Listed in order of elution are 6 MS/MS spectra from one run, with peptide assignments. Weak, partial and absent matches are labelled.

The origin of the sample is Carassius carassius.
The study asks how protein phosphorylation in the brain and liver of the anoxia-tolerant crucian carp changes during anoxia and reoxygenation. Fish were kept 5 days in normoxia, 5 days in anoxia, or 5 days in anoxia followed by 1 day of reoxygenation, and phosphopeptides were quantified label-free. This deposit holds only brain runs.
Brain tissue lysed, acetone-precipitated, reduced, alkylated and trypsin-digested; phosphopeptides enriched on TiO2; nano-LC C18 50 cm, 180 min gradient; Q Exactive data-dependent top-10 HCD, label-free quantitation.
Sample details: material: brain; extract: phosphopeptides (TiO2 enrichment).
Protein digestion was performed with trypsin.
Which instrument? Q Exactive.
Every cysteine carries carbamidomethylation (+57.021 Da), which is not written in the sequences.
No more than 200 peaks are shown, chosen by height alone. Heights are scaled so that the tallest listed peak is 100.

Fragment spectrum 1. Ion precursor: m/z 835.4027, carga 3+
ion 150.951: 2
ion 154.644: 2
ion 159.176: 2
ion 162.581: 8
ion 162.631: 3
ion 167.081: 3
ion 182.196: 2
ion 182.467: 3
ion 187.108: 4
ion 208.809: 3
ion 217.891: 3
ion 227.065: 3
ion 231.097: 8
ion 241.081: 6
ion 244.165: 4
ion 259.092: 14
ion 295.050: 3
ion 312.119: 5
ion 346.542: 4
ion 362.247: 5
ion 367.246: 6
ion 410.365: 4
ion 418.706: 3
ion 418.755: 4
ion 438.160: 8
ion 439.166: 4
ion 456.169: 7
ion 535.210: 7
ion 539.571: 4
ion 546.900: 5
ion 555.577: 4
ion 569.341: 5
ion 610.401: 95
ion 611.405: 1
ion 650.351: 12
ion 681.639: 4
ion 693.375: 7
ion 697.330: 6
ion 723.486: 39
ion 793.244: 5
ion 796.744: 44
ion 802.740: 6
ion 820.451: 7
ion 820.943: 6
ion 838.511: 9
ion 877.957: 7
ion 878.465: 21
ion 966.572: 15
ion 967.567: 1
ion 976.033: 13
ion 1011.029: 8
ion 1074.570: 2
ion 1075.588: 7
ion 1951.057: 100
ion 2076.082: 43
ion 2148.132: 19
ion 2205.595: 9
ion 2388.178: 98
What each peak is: a2 231.097; b2-H2O 241.081; y2 244.165; b2 259.092; b3-H2O 312.119; y6²⁺ 362.247; PLR internal 367.246; b5-H3PO4 456.169; y5 610.401; y5 isotope 611.405; y6 723.486; precursor-H3PO4³⁺ 802.740; y14²⁺ 820.451; y7 838.511; y15²⁺ 877.957; y8 966.572; y8 isotope 967.567; y17²⁺ 976.033; y20-H3PO4²⁺ 1074.570; y17 1951.057; y20-H3PO4 2148.132
Candidate: EEAGS[+79.9663]PVDSKTELDQDLPLRPK 90%
PTMs: phosphorylation on S5
Theoretical neutral mass: 2503.1843 Da

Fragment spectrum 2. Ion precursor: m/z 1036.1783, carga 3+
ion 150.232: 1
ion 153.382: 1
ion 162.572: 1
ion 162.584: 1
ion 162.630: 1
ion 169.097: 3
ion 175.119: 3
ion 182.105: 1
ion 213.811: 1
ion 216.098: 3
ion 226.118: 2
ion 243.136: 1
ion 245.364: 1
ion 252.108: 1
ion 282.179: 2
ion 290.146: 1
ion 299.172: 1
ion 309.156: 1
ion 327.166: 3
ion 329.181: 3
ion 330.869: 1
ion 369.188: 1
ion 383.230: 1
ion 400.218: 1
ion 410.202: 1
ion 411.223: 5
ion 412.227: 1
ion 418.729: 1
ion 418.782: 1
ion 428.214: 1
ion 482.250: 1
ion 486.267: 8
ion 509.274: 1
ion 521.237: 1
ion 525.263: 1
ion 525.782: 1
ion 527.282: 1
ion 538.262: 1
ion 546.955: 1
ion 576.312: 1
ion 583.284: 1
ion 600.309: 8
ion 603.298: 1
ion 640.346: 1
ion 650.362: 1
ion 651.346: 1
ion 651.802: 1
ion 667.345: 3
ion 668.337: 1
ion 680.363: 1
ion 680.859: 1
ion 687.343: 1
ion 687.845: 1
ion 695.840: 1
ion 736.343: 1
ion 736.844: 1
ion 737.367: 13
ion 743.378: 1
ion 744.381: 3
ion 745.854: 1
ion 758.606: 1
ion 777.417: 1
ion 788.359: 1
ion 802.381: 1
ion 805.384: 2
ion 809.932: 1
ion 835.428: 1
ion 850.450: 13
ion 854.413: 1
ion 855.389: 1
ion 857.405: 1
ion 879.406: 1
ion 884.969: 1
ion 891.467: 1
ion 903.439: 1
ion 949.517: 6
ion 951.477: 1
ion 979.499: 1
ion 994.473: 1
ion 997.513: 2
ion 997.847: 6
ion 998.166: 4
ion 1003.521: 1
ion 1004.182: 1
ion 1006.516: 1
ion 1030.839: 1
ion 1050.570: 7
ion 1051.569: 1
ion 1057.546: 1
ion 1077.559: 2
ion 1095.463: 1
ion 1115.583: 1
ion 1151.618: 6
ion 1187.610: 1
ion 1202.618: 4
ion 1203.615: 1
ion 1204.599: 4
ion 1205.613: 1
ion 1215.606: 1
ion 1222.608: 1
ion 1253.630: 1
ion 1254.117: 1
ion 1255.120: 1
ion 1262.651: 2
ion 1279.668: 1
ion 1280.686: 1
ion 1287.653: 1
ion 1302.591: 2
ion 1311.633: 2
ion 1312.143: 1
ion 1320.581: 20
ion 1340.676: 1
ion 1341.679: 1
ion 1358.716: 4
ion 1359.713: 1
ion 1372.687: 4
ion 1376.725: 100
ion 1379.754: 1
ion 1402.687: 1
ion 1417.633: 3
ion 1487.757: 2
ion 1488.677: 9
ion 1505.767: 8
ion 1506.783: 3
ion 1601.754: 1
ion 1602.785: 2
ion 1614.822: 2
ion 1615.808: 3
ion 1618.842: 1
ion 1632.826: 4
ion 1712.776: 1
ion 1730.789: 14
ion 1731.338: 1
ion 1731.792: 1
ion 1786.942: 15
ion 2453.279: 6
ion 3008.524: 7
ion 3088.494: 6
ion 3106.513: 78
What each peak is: PA internal 169.097; y1 175.119; b2 216.098; PQ internal 226.118; LE internal 243.136; HN internal 252.108; PAL internal 282.179; y2 290.146; NLA internal 299.172; PQT-H2O internal 309.156; PQT internal 327.166; b3 329.181; y6²⁺ 369.188; b4 400.218; PALE internal 411.223; PALE internal isotope 412.227; PQTT internal 428.214; y4 486.267; y9²⁺ 525.782; PQTTV internal 527.282; y10²⁺ 576.312; y5-NH3 583.284; y5 600.309; y11²⁺ 640.346; y6 737.367; y13-H2O²⁺ 744.381; y14²⁺ 809.932; y7 850.450; y16-H2O²⁺ 884.969; y8 949.517; precursor-H3PO4³⁺ 1003.521; y9 1050.570; y9 isotope 1051.569; b10 1095.463; y10 1151.618; b13-H3PO4 1222.608; b24²⁺ 1254.117; y11-NH3 1262.651; y11 1279.668; b13 1320.581; y26-H3PO4²⁺ 1340.676; y12-H2O 1358.716; y12-H2O isotope 1359.713; y12 1376.725; b14 1417.633; y13-H2O 1487.757; b15 1488.677; y13 1505.767; b16 1601.754; y14 1618.842; b17-H3PO4 1632.826; b17-H2O 1712.776; b17 1730.789; b17 isotope 1731.792; y16 1786.942; y23 2453.279; precursor 3106.513
Candidate: TNLASS[+79.9663]PKDTGPAPALEPQTTVIHNPVDR 70%; TNLAS[+79.9663]SPKDTGPAPALEPQTTVIHNPVDR 25%

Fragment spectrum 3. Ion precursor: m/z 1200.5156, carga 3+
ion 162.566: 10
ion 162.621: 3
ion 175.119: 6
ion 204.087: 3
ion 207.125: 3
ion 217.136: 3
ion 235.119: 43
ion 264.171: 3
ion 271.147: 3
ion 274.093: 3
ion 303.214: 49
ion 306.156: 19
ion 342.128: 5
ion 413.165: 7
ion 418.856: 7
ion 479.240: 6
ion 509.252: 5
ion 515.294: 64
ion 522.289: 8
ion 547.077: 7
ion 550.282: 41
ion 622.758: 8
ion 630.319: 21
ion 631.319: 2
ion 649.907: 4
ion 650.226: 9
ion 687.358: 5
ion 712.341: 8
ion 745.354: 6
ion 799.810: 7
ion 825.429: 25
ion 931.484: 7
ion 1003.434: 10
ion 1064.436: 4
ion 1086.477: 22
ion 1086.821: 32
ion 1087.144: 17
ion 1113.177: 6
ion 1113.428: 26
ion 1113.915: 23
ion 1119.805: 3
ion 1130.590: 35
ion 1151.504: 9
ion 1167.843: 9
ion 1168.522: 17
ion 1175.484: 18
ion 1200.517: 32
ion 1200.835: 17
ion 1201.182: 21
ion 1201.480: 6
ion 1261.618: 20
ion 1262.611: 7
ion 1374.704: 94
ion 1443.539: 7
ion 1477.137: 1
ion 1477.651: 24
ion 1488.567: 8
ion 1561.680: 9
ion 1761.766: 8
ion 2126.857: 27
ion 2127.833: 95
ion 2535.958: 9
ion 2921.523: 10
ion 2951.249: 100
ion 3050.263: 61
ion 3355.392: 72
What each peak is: y1 175.119; PH-CO internal 207.125; a2 217.136; PH internal 235.119; y2 303.214; PHA internal 306.156; PED internal 342.128; PEDA internal 413.165; b4 479.240; y4 515.294; a5 522.289; b5 550.282; y11-H3PO4²⁺ 622.758; y5 630.319; y5 isotope 631.319; y6 745.354; b9 931.484; y8 1003.434; y19-H3PO4²⁺ 1064.436; y19²⁺ 1113.428; y10 1175.484; precursor³⁺ 1200.517; b12 1261.618; b12 isotope 1262.611; b13 1374.704; y13-H3PO4 1488.567; y27 3050.263; y30 3355.392
Candidate: MLPHAPGVQMQAIPEDAVQEDS[+79.9663]GDEEDDPDKR 90%
PTMs: phosphorylation on S22
Theoretical neutral mass: 3598.5229 Da

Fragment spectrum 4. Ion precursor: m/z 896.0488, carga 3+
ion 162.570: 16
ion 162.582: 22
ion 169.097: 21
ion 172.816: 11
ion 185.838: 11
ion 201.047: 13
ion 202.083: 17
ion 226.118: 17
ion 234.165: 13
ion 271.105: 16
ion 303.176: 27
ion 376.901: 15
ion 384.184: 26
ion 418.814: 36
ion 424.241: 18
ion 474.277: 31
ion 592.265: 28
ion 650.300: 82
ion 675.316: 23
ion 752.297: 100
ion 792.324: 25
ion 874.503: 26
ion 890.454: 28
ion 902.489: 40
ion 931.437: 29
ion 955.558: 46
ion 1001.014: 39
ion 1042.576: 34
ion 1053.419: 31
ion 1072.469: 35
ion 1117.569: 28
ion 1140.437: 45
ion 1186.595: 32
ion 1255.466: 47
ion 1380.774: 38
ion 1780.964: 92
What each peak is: y3 303.176; b4 474.277; y6 592.265; y7 752.297; b8 902.489; y10 1053.419; b10 1117.569; y11 1140.437; b11-H3PO4 1186.595; y12 1255.466
Candidate: FAVRPLSMSQS[+79.9663]FDSSDVCSSDGAR 70%; FAVRPLSMS[+79.9663]QSFDSSDVCSSDGAR 15%

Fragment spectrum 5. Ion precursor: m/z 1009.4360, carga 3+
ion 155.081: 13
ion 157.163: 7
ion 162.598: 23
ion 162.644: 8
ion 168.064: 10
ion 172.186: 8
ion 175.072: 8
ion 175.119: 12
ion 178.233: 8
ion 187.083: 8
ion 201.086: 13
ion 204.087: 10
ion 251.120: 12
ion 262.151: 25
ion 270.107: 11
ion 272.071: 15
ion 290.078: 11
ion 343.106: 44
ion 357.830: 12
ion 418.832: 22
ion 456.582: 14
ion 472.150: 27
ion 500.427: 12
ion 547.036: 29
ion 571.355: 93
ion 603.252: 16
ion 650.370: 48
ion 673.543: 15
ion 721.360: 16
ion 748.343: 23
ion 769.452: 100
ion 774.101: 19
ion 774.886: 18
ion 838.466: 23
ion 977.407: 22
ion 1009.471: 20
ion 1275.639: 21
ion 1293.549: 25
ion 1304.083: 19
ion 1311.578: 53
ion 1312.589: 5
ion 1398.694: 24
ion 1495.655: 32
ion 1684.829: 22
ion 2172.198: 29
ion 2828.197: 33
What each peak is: y1 175.119; AE internal 201.086; y2 262.151; b2-H2O 272.071; b2 290.078; b3-H2O 343.106; b4-H2O 472.150; y5 571.355; b5 603.252; b13²⁺ 748.343; y7 769.452; y8-H3PO4 838.466; b11-H2O 1293.549; b11 1311.578; b11 isotope 1312.589; b13 1495.655
Candidate: ECAEILLQHGCPSETS[+79.9663]PTS[+79.9663]PTPVLSR 70%; ECAEILLQHGCPSET[+79.9663]SPTS[+79.9663]PTPVLSR 15%

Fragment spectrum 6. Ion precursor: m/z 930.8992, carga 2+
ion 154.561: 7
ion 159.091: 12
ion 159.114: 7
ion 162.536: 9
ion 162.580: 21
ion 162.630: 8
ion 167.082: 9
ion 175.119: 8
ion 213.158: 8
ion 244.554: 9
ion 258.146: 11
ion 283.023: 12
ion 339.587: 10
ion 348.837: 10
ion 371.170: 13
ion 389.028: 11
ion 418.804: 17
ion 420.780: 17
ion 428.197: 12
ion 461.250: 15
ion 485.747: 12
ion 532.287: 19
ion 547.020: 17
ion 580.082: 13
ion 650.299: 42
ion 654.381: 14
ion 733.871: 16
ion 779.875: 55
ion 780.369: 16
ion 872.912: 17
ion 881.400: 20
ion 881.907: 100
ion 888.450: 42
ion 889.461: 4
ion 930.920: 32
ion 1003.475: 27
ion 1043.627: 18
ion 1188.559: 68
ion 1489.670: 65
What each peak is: imm. W 159.091; y2-NH3 258.146; b4-H3PO4 371.170; b5-H3PO4 428.197; y3 461.250; y4 532.287; y14-H3PO4²⁺ 779.875; precursor-H3PO4²⁺ 881.907; y7 888.450; y7 isotope 889.461; y8 1003.475; y10 1188.559
Candidate: FGPS[+79.9663]GFNADVQEAWQK 99%
PTMs: phosphorylation on S4
Theoretical neutral mass: 1859.7880 Da